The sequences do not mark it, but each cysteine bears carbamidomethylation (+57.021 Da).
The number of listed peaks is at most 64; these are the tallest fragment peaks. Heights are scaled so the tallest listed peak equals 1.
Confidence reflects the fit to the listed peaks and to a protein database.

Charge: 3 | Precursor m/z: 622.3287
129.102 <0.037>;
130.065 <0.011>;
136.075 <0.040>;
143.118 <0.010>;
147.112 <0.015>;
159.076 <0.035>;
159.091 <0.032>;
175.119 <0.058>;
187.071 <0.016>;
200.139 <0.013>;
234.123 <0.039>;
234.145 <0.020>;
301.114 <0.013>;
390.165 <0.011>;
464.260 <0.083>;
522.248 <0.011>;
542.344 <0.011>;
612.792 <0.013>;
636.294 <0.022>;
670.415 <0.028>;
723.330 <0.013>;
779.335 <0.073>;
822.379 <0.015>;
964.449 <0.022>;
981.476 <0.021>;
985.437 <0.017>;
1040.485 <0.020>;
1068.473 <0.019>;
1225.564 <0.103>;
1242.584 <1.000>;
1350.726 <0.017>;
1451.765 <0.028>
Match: DANLTGLSDNKEIFLSK [0.90]
Mods: none
Error: +3.5 ppm
Explained intensity: 10%
Backbone bonds with an ion: 6 of 16
Protein's organism: Homo sapiens
Measured neutral mass: 1863.964 Da
Residues the ladder does not order: D1-A2, G6-L15
Annotation: {"y(1) +K": 147.11, "y(2) +S": 234.15, "y(12)": 1350.73, "y(13) +T": 1451.77, "b(2) +DA": 187.07, "b(3) +N": 301.11, "y(1)-H2O": 129.10, "a(2)": 159.08}

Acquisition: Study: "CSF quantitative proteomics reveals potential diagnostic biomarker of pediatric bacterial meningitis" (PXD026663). The sample was prepared from Homo sapiens. Conditions of this sample: material: cerebrospinal fluid. The peptides come from proteins digested with trypsin. Instrument for these spectra: Q Exactive. The software merged each recognised isotope cluster into one peak at charge 1.